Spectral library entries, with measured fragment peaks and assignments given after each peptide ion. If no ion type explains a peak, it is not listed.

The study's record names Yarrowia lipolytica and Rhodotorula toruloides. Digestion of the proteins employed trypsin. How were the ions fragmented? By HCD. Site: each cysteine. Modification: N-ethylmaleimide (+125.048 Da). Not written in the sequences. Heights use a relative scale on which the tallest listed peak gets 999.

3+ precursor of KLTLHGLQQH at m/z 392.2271
110.070	999	imm(H)
156.076	641	y1
360.182	291	y6++
386.552	234	precursor-NH3+++
467.247	147	y8++
523.792	385	y9++
582.297	442	y5
719.353	157	y6
Reliability: 0.99

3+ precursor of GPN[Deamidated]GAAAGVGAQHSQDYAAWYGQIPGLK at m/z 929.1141
110.070	54	imm(H)
127.085	146	a2
155.080	102	b2
268.164	58	internal IPG
270.107	155	b3
327.128	66	b4
341.144	48	internal PN[Deamidated]GA
380.155	70	b5-H2O
398.164	101	b5
414.269	999	y4
451.191	67	b6-H2O
469.202	133	b6
522.230	63	b7-H2O
527.352	88	y5
540.239	85	b7
678.311	54	b9-H2O
696.327	61	b9
710.312	83	b16++
712.432	247	y7
791.846	77	b17++
818.356	52	b18-H2O++
827.361	116	b18++
862.880	144	b19++
875.494	317	y8
910.105	122	y27+++
917.445	109	y16++
923.107	99	precursor-H2O+++
952.440	56	b12
955.922	99	b20++
1037.460	71	b21++
1045.504	245	y19++
1061.573	300	y9
1095.034	67	y20++
1123.549	356	y21++
1129.991	84	b23++
1132.607	289	y10
1159.068	376	y22++
1194.587	321	y23++
1203.644	133	y11
1230.101	176	y24++
1258.612	99	y25++
1316.128	317	y26++
1366.710	107	y12
1481.737	65	y13
1696.833	90	y15
Reliability: 0.99

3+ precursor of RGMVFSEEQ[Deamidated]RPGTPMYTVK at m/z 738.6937
129.102	166	y1-H2O
130.086	174	y1-NH3
136.075	200	imm(Y)
147.113	349	y1
228.171	27	y2-H2O
246.181	180	y2
347.229	123	y3
510.294	47	y4
575.308	55	y10++
611.287	245	b10++
639.830	277	y11++
704.352	86	y12++
729.846	140	b13-H2O++
730.334	73	b13-NH3++
732.691	471	precursor-H2O+++
807.381	96	b7
852.895	966	b15++
908.426	38	a8
934.426	611	b16++
936.425	215	b8
975.945	548	b17-H2O++
984.950	999	b17++
993.508	152	y9
1020.486	592	y18-H2O++
1025.485	39	b18-H2O++
1029.484	106	y18++
1034.483	715	b18++
1065.463	52	b9
1204.536	52	b10-NH3
Reliability: 0.99

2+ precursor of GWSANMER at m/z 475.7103
131.080	11	internal SA-CO
159.076	11	internal SA
159.091	31	imm(W)
175.118	59	y1
216.112	286	a2
244.107	288	b2
304.160	22	y2
313.128	24	b3-H2O
331.138	22	b3
345.154	61	y6-H2O++
384.167	14	b4-H2O
402.174	13	b4
435.199	38	y3
438.688	14	y7-NH3++
466.707	42	precursor-H2O++
532.216	16	y4-NH3
549.245	127	y4
620.281	177	y5
689.304	28	y6-H2O
690.287	19	y6-NH3
707.312	999	y6
Reliability: 0.99